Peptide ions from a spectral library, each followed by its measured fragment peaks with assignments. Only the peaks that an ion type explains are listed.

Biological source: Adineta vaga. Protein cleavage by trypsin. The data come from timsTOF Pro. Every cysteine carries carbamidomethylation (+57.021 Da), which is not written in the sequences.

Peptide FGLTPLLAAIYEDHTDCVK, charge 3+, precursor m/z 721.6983
205.0968	9	b2
312.1913	12	int(LTP)
318.1824	20	b3
324.2272	17	int(PLL)
391.2335	9	a4
395.2679	13	int(PLLA)
401.2199	23	b4-H2O
406.2136	9	y3
419.2323	33	b4
466.3016	24	int(PLLAA)
579.3868	18	int(PLLAAI)
583.7446	7	y9^2+
584.2422	10	y9^2+ isotope
615.9756	13	y16^3+
675.7996	11	y11^2+
711.3222	26	y12^2+
715.6976	14	precursor-H2O^3+
759.3490	26	y6
767.8641	38	y13^2+
824.4077	13	y14^2+
863.9348	9	y15-H2O^2+
872.9316	100	y15^2+
874.3666	16	y7
923.4579	9	y16^2+
1003.4167	15	y8
1166.4755	27	y9
1279.5591	11	y10
Estimated confidence: almost certain, 99%

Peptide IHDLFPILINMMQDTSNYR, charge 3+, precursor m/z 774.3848
359.1775	6	int(INM)
366.1815	6	b3
475.2817	34	b8^2+
479.2699	6	b4
531.8234	20	b9^2+
539.2612	9	y4
573.2421	11	y9^2+
579.8365	6	b10-H2O^2+
588.8404	15	b10^2+
589.3449	21	b10^2+ isotope
598.3345	10	a5
626.3287	100	b5
640.3075	15	y5
645.3654	6	b11-H2O^2+
654.3608	19	b11^2+
710.8724	5	b12-H2O^2+
723.3851	8	b6
737.3264	11	y6-H2O
755.3297	93	y6
768.3768	10	precursor-H2O^3+
836.4710	70	b7
865.3809	6	y7-H2O
866.3591	13	y7-NH3
883.3893	68	y7
949.5522	76	b8
997.4070	7	y8-NH3
1014.4295	72	y8
1062.6332	32	b9
1145.4800	12	y9
1176.6837	8	b10
1259.5128	21	y10
Estimated confidence: almost certain, 99%